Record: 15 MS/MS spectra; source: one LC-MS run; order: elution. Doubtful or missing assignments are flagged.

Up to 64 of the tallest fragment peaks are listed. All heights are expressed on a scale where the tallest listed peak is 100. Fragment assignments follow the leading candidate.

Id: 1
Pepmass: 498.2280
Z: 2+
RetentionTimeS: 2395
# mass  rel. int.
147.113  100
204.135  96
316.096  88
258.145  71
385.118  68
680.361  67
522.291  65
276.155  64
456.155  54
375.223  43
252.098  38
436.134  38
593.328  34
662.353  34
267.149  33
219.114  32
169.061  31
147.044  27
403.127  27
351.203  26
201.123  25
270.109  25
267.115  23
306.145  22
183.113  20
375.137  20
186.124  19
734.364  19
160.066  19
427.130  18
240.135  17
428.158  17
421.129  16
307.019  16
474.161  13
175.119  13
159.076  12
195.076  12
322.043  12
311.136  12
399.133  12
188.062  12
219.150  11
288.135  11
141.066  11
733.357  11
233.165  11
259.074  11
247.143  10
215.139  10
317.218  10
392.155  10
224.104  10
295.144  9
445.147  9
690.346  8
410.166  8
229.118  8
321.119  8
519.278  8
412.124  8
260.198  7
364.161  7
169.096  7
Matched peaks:
- 141.066: a2
- 147.113: y1
- 159.076: int(SA)
- 169.061: b2
- 201.123: int(VE-CO)
- 219.114: int(AF)
- 219.150: int(FV-CO)
- 229.118: int(VE)
- 247.143: int(FV)
- 252.098: b3-CH4SO
- 258.145: y2-H2O
- 276.155: y2
- 288.135: int(SAF-H2O)
- 306.145: int(SAF)
- 316.096: b3
- 375.223: y3
- 385.118: b4-H2O
- 403.127: b4
- 410.166: b5-CH4SO
- 456.155: b5-H2O
- 474.161: b5
- 522.291: y4
- 593.328: y5
- 662.353: y6-H2O
- 680.361: y6
Call: (-18.01)-EGM(+15.99)SAFVEK
Confidence in the match: 75%
Competing matches: none found

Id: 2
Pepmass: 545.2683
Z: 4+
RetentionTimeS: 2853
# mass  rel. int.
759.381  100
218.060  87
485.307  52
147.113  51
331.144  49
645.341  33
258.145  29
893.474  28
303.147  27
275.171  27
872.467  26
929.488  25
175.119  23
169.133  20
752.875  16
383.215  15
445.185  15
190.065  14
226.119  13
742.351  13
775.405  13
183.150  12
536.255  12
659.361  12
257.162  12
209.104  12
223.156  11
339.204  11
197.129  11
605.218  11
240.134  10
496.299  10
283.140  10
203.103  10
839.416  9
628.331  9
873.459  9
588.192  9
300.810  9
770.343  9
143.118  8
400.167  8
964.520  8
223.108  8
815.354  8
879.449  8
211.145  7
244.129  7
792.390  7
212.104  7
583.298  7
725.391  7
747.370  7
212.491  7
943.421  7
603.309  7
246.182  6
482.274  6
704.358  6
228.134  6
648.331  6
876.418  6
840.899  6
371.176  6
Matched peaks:
- 175.119: y1
- 240.134: b5-H2O 2+
- 283.140: b3-H2O
- 383.215: y3
- 496.299: y4
- 659.361: y5
- 747.370: b7
- 840.899: y14 2+
- 876.418: b8
- 893.474: y7
- 964.520: y8
Call: GDKPVSYEEAHAPHYIAHR with an M+1 precursor
Confidence in the match: 90%
Competing matches: none found
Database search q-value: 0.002
Order taken from the database: G1-V5, S6-Y7, E9-H11, P13-H14, A17-H18

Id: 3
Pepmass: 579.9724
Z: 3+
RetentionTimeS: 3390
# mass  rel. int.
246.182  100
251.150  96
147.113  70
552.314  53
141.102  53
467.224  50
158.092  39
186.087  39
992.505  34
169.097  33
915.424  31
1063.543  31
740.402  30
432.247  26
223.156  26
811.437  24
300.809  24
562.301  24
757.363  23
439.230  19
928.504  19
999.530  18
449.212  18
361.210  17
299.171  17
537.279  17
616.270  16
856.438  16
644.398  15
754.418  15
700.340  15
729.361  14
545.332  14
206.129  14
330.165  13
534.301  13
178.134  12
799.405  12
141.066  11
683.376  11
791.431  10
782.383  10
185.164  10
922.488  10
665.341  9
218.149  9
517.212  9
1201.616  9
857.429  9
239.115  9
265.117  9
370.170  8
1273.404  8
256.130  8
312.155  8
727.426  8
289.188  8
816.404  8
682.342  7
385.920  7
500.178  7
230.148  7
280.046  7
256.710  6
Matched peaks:
- 147.113: y1
- 158.092: a2
- 186.087: b2
- 218.149: y2
- 289.188: y3
- 299.171: b3
- 537.279: b5
- 683.376: y6
- 700.340: b6
- 740.402: y7
- 782.383: b7-NH3
- 799.405: b7
- 811.437: y8
- 922.488: y9-NH3
- 1201.616: y11
Call: NAIHTYVQAGSH(+57.02)IAAK
Confidence in the match: 70%
Competing matches: none found

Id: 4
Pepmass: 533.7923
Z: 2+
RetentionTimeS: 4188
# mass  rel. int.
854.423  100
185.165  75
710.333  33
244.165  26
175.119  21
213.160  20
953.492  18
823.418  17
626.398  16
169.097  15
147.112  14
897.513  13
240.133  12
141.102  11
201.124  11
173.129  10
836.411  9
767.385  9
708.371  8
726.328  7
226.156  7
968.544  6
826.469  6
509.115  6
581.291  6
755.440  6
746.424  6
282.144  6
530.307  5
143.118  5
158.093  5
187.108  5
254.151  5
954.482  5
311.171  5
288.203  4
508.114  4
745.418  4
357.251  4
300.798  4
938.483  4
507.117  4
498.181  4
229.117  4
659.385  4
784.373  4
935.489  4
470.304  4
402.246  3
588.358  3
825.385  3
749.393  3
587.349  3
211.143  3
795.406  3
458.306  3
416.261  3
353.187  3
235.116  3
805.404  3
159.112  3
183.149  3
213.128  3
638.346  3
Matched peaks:
- 147.112: y1
- 159.112: int(VS-CO)
- 169.097: int(VS-H2O)
- 183.149: int(LP-CO)
- 185.165: a2
- 187.108: int(VS)
- 211.143: int(LP)
- 213.160: b2
- 226.156: y2-H2O
- 244.165: y2
- 282.144: y5-H2O 2+
- 357.251: y3
- 581.291: y5
- 710.333: b7
- 767.385: y7
- 805.404: b8-H2O
- 823.418: b8
- 836.411: y8-H2O
- 854.423: y8
- 935.489: y9-H2O
- 953.492: y9
Call: LVSSVSDLPK, carrying a sodium ion in place of a proton (+21.982 Da) at an undetermined site
Confidence in the match: 90%
Competing matches: none found

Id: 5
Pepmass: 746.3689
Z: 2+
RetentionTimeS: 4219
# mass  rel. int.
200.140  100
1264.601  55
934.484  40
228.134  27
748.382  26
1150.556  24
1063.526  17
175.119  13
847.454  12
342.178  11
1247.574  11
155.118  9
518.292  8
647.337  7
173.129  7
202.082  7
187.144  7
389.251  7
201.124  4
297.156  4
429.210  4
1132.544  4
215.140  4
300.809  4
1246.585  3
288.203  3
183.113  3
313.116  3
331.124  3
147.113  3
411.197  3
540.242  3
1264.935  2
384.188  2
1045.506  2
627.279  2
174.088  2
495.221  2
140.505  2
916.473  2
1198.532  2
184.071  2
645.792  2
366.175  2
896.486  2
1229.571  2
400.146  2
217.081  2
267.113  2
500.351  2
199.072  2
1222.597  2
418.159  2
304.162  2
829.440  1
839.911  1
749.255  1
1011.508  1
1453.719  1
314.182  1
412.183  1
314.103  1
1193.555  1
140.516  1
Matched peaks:
- 173.129: int(VT-CO)
- 174.088: int(NS-CO)
- 175.119: y1
- 183.113: int(VT-H2O)
- 184.071: int(NS-H2O)
- 187.144: int(TL-CO)
- 199.072: int(SE-H2O)
- 200.140: a2
- 201.124: int(VT)
- 202.082: int(NS)
- 215.140: int(TL)
- 217.081: int(SE)
- 228.134: b2
- 288.203: y2
- 313.116: int(NSE-H2O)
- 314.182: a3
- 331.124: int(NSE)
- 342.178: b3
- 389.251: y3
- 411.197: b4-H2O
- 412.183: b4-NH3
- 418.159: int(NSES)
- 429.210: b4
- 518.292: y4
- 540.242: b5-H2O
- 627.279: b6-H2O
- 647.337: y5
- 748.382: y6
- 829.440: y7-H2O
- 847.454: y7
- 916.473: y8-H2O
- 934.484: y8
- 1063.526: y9
- 1132.544: y10-H2O
- 1150.556: y10
- 1246.585: y11-H2O
- 1247.574: y11-NH3
- 1264.601: y11
Call: (+57.02)-GLNSESVTEETLR
Confidence in the match: 55%
Competing matches: none found

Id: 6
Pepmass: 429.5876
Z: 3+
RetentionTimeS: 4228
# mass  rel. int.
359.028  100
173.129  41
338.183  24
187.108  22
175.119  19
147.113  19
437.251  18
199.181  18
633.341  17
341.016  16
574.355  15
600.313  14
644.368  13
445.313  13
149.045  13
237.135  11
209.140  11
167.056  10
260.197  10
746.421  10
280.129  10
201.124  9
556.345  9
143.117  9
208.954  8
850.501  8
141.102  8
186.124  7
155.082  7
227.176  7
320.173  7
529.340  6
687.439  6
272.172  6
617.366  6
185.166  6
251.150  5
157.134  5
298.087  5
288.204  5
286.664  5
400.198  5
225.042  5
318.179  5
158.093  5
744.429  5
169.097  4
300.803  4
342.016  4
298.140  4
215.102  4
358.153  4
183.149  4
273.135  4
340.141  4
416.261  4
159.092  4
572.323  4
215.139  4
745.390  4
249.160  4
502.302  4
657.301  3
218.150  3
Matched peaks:
- 147.113: y1
- 173.129: a2
- 201.124: b2
- 260.197: y2
- 320.173: b3-H2O
- 338.183: b3
- 400.198: int(HVY)
- 437.251: b4
- 445.313: y3
- 556.345: y4-H2O
- 572.323: a5
- 574.355: y4
- 600.313: b5
- 687.439: y5
- 850.501: y6
Call: SLHVYLEK(+57.02)LK
Confidence in the match: 75%
Competing matches: none found

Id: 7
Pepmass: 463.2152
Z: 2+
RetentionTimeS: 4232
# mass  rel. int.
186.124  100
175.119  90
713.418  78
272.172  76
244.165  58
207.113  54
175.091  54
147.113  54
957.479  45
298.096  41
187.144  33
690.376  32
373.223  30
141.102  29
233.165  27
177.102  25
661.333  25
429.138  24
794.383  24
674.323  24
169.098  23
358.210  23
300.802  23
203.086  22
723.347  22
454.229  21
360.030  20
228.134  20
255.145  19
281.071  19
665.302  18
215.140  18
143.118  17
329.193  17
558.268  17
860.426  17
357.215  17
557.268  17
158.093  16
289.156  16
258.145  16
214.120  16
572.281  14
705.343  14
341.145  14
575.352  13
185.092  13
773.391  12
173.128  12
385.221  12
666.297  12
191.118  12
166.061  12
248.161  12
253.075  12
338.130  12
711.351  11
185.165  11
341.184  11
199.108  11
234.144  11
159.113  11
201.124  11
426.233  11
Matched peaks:
- 147.113: y1
- 175.091: a2
- 203.086: b2
- 244.165: y2
- 341.184: y3-NH3
- 358.210: y3
- 558.268: y4-H2O
- 723.347: y5
- 794.383: y6
Call: MAFW(+31.99)NPK
Confidence in the match: 90%
Competing matches: none found
Error: -0.6 ppm
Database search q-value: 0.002
Order taken from the database: F3-W4

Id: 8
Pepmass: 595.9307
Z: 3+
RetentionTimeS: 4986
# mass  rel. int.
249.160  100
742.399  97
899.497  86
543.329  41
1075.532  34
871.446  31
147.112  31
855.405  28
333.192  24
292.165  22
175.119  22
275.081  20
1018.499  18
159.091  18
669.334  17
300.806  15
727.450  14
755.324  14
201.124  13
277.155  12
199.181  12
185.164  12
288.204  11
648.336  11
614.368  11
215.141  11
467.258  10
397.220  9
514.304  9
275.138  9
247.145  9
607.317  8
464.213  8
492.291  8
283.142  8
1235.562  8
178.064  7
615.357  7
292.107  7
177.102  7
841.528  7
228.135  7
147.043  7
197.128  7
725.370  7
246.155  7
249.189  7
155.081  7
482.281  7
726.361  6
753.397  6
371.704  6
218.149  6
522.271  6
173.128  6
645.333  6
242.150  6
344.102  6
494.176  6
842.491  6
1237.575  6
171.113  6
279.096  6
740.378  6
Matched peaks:
- 175.119: y1
- 228.135: int(IGG)
- 249.160: a2
- 275.081: int(GGC(+57.02))
- 277.155: b2
- 288.204: y2
- 371.704: y5 2+
- 482.281: y3
- 725.370: y5-NH3
- 742.399: y5
- 755.324: y12 2+
- 871.446: y6
- 1075.532: y8
- 1235.562: y9
Call: YIGGC(+57.02)C(+57.02)GFEPYH(+57.02)IR
Confidence in the match: 90%
Competing matches: none found
Error: -3.4 ppm
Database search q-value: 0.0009
Order taken from the database: Y1-I2, G3-C5, G7-F8, P10-Y11

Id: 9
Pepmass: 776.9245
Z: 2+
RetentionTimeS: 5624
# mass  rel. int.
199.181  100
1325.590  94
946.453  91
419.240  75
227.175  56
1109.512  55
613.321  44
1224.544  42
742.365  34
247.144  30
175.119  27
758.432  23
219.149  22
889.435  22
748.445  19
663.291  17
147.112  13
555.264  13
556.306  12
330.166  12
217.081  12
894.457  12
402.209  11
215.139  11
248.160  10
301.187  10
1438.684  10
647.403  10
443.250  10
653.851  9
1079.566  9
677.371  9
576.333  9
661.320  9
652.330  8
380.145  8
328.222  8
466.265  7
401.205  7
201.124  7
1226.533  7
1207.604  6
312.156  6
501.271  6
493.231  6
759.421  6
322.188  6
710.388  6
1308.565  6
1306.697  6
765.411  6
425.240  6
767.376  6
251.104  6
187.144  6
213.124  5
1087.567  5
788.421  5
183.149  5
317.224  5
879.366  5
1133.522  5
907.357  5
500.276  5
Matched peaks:
- 147.112: y1
- 219.149: a2
- 247.144: b2
- 248.160: y2
- 466.265: y4
- 652.330: y6
- 653.851: y11 2+
- 765.411: y7
- 788.421: b6
- 894.457: y8
- 1079.566: y9
- 1087.567: b9
- 1306.697: y11
Call: VFVQK(+57.02)EIADAFTK
Confidence in the match: 40%
Competing matches: none found

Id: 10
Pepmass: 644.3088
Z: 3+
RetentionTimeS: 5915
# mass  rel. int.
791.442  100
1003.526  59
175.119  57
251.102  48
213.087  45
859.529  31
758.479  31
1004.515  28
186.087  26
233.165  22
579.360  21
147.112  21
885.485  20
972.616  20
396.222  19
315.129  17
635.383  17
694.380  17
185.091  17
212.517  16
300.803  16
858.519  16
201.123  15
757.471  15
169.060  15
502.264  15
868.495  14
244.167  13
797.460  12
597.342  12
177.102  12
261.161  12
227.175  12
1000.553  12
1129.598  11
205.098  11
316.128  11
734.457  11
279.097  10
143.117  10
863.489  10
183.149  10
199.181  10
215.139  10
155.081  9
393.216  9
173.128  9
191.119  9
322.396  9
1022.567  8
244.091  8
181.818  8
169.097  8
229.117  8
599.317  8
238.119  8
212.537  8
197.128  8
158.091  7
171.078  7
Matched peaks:
- 158.091: y1-NH3
- 175.119: y1
- 177.102: a2
- 205.098: b2
- 396.222: y6 2+
- 502.264: y8 2+
- 579.360: y4
- 694.380: y5
- 791.442: y6
- 1003.526: y8
Call: FGGPSNFGYPDPDYLKR with an M+1 precursor
Confidence in the match: 85%
Competing matches: none found
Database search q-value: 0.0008
Order taken from the database: F1-G2, G3-Y9, P10-D11, Y14-K16

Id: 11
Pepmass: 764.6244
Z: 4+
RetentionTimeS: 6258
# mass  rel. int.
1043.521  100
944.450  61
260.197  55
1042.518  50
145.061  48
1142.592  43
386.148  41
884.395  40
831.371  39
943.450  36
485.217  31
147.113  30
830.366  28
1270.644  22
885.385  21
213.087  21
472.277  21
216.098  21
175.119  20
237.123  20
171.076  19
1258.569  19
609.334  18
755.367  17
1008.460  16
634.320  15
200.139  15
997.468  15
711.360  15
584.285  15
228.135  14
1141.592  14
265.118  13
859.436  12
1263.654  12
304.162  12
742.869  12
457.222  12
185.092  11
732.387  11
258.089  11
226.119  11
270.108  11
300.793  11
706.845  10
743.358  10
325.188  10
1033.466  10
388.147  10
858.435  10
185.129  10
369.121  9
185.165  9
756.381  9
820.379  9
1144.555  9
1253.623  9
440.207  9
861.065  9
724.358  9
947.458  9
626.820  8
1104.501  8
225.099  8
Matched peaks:
- 145.061: b2
- 147.113: y1
- 216.098: b3
- 226.119: int(GAP)
- 260.197: y2
- 270.108: int(PDG)
- 472.277: y4
- 609.334: y5
- 724.358: y6
- 884.395: y7
- 947.458: y25 3+
- 997.468: y8
- 1144.555: y9
- 1258.569: y10
Call: SGAPDGTLNIIHGQHEAVNFIC(+57.02)DHPDIK
Confidence in the match: 90%
Competing matches: none found
Error: +2.2 ppm
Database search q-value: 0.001
Order taken from the database: S1-G2, P4-V18, P25-D26

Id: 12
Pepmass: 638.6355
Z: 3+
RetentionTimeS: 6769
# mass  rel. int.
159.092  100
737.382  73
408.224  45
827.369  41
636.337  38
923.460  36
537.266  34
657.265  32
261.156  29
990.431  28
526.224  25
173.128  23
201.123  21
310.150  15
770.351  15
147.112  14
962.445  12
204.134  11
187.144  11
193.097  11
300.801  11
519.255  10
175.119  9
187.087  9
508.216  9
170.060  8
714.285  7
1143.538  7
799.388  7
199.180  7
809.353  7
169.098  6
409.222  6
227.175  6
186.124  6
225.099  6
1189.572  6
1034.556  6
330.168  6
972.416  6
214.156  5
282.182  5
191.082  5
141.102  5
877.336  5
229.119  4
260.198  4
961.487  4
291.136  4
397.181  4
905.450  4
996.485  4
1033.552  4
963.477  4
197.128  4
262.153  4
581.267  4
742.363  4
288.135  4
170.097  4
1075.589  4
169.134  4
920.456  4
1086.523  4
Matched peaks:
- 147.112: y1
- 159.092: W immonium
- 173.128: int(TV-CO)
- 186.124: y2-H2O
- 201.123: int(TV)
- 204.134: y2
- 225.099: int(HS)
- 229.119: int(VE)
- 261.156: y3
- 288.135: int(WT)
- 310.150: b3
- 330.168: int(TVE)
- 397.181: b4
- 408.224: y4
- 508.216: b5-H2O
- 519.255: y5-H2O
- 526.224: b5
- 537.266: y5
- 636.337: y6
- 657.265: b6
- 737.382: y7
- 770.351: b7
- 809.353: b8-H2O
- 827.369: b8
- 905.450: y8-H2O
- 923.460: y8
- 962.445: a9
- 972.416: b9-H2O
- 990.431: b9
- 1086.523: y9
- 1143.538: y10
Call: TAHSEMIGYWTVEFGGK with an M+1 precursor
Confidence in the match: 99%
Competing matches: none found
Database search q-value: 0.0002
Order taken from the database: T1-H3

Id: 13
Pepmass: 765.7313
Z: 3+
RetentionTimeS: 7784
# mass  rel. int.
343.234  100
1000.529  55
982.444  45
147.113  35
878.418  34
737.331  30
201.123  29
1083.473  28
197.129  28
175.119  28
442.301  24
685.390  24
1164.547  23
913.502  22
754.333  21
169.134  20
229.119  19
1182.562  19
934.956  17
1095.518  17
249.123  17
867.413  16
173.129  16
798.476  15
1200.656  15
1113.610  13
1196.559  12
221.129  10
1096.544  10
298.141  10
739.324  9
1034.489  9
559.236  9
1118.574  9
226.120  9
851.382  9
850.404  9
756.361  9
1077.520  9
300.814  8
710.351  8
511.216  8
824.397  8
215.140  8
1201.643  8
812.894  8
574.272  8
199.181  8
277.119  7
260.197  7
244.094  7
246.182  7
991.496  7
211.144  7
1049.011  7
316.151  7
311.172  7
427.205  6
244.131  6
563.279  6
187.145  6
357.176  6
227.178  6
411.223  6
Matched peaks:
- 147.113: y1
- 169.134: int(VP-CO)
- 173.129: int(LS-CO)
- 197.129: int(VP)
- 201.123: int(LS)
- 226.120: b2-H2O
- 229.119: int(LD)
- 244.094: int(NE)
- 244.131: b2
- 246.182: y2
- 298.141: int(DLS-H2O)
- 316.151: int(DLS)
- 343.234: y3
- 357.176: int(NEL)
- 442.301: y4
- 685.390: y6
- 754.333: b7
- 798.476: y7
- 850.404: b8-NH3
- 867.413: b8
- 913.502: y8
- 982.444: b9
- 1000.529: y9
- 1077.520: b10-H2O
- 1095.518: b10
- 1113.610: y10
- 1164.547: b11-H2O
- 1182.562: b11
- 1200.656: y11
Call: DKLD(-18.01)GNELDLSLSDLNEVPVK
Confidence in the match: 45%
Competing matches: D(-18.01)KLDGNELDLSLSDLNEVPVK, 30%; DKLDGNE(-18.01)LDLSLSDLNEVPVK, 10%

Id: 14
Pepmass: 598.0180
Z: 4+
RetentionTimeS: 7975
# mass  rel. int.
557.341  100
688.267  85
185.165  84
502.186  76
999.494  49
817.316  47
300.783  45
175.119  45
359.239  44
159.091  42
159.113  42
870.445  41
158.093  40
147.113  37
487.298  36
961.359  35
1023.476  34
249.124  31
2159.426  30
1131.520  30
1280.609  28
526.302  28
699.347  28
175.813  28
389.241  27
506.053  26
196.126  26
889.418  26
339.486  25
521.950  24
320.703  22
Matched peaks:
- 147.113: y1
- 159.091: W immonium
- 389.241: y3
- 502.186: b4
- 526.302: y4
- 688.267: b5
- 817.316: b6
- 870.445: y7
- 961.359: b8
- 999.494: y8
Call: DRDDWESGLNAMEC(+57.02)ALHLEK
Confidence in the match: 90%
Competing matches: none found
Error: -1.9 ppm
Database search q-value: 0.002
Order taken from the database: D1-D4, S7-G8, L9-M12, C14-L16, L18-E19

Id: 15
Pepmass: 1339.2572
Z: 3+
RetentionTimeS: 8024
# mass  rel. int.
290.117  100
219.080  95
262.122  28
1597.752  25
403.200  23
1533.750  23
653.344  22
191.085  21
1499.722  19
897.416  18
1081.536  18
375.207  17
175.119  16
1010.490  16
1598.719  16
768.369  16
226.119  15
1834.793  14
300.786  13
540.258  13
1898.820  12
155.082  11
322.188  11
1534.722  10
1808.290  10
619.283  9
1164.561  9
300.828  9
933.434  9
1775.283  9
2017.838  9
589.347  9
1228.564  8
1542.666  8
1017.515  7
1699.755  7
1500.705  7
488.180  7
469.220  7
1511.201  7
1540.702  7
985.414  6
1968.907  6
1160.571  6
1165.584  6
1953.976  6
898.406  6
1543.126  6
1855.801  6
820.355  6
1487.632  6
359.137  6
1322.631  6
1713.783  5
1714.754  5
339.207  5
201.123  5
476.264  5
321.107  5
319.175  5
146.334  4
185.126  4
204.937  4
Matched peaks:
- 155.082: b2-CH4SO
- 175.119: y1
- 191.085: a2
- 201.123: int(IS)
- 219.080: b2
- 226.119: b3-CH4SO
- 262.122: a3
- 290.117: b3
- 319.175: y5 2+
- 322.188: y2
- 375.207: a4
- 403.200: b4
- 619.283: b6
- 820.355: b8
- 933.434: b9
- 1160.571: b11
- 1228.564: y10
- 1540.702: y13
- 1597.752: y14
- 1598.719: y29 2+
- 1898.820: y17
Call: M(+15.99)AAISESNINLC(+57.02)GSHC(+57.02)GVSIGEDGPSQM(+31.99)ALEDLAMFR
Confidence in the match: 25%
Competing matches: M(+15.99)AAISESNINLC(+57.02)GSHC(+57.02)GVSIGEDGPSQMALEDLAM(+31.99)FR, 10%

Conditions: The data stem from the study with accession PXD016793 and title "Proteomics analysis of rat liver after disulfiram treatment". Taxon: Rattus norvegicus. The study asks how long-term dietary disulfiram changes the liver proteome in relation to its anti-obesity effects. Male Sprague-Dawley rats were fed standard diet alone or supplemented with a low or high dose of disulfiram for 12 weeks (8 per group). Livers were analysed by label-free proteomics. Recorded for this sample: strain: Sprague-Dawley; material: liver; treatment: none (standard diet alone); dose: 0 mg/kg body weight; medium: standard diet; time: 12 weeks. The enzyme used for digestion was trypsin. The mass spectrometer used was Q Exactive, with HCD as the fragmentation method.